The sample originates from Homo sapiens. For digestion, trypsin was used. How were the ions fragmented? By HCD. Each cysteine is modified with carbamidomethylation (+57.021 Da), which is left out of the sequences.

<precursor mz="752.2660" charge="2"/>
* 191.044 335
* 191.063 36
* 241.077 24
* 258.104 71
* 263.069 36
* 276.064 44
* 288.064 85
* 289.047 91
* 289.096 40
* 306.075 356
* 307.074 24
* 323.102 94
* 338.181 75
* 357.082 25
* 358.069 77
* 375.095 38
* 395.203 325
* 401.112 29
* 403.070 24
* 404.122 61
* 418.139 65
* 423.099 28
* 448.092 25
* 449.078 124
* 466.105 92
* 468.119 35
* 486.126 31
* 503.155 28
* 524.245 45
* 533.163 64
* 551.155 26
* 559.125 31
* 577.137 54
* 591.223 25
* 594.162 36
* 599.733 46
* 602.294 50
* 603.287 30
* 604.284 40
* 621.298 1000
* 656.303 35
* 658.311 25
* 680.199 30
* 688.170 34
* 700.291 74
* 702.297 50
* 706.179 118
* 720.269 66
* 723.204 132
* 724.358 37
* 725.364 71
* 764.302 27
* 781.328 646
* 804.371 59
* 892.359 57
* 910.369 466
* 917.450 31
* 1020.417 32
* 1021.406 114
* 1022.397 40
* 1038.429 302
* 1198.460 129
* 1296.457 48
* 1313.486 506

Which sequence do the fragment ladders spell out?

Converting the precursor at m/z 752.2660 (2+) to neutral mass gives 1502.517 Da.

y series, reading in from the C-terminus, initial value water plus a proton (19.018):
y2 338.181: +319.163 = a gap (could be R + Y, in either order)
y3 395.203: +57.022 = G
y4 524.245: +129.042 = E
y5 621.298: +97.053 = P
y6 781.328: +160.030 = C(+57.02)
y7 910.369: +129.041 = E
y8 1038.429: +128.060 = Q
y9 1198.460: +160.031 = C(+57.02)
y10 1313.486: +115.026 = D
Gap from the last y ion to MH+: 190.04 = M(+15.99) with the terminal +43.01

Stepping through the b ions from the N-terminus, beginning from a proton (1.007):
b(n) 306.075: +305.068 = an unread stretch
b(n) 466.105: +160.030 = C(+57.02)
b(n) 594.162: +128.057 = Q
b(n) 723.204: +129.042 = E

From these steps alone: [+43.0058]-M[+15.9949]DCQECPEG<gap 319.163>.

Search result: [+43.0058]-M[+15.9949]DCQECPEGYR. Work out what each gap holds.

YR weighs 319.164, for the gap of 319.163.
Total: 1502.522 Da calculated, 1502.517 Da from the precursor.

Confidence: firm
Annotated peaks: internal DC 276.064, b2-H2O 288.064, internal CQ 289.096, b2 306.075, y2 338.181, y3 395.203, internal DCQ 404.122, internal CQE 418.139, b3-H2O 448.092, b3 466.105, y4 524.245, internal DCQE 533.163, b4-NH3 577.137, y9-NH3 2+ 591.223, b4 594.162, y9 2+ 599.733, y5-H2O 603.287, y5 621.298, b5-NH3 706.179, precursor-CH4SO 2+ 720.269, b5 723.204, y6-NH3 764.302, y6 781.328, y7-H2O 892.359, y7 910.369, y8-H2O 1020.417, y8-NH3 1021.406, y8 1038.429, y9 1198.460, y10-NH3 1296.457, y10 1313.486